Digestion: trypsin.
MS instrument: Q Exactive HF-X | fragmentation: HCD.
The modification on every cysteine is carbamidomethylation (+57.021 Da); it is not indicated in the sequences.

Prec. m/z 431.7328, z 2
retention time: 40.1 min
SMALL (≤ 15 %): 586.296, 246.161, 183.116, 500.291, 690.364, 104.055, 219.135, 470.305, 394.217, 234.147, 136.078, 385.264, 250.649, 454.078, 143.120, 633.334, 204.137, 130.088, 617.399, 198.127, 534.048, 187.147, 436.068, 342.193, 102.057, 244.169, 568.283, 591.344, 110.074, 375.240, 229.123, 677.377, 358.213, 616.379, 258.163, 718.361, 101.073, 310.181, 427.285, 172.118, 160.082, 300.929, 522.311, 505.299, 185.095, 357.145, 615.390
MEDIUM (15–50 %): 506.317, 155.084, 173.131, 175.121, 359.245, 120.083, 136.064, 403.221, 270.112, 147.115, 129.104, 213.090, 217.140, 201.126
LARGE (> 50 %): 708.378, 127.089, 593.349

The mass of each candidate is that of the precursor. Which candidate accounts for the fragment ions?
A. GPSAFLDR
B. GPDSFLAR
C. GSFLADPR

Answer: B
Matching the b and y ions to the spectrum gives 4 for A, 10 for B and 2 for C.

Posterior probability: 0.99
Fragment assignments: y6 at 708.378, a2 at 127.089, y5 at 593.349, y4 at 506.317, b2 at 155.084, y1 at 175.121, y3 at 359.245, Imm-F at 120.083, y7++ at 403.221, b3 at 270.112, PD internal at 213.090, y2 at 246.161, y6-H2O at 690.364, y7-H2O++ at 394.217, PD-CO internal at 185.095, b4 at 357.145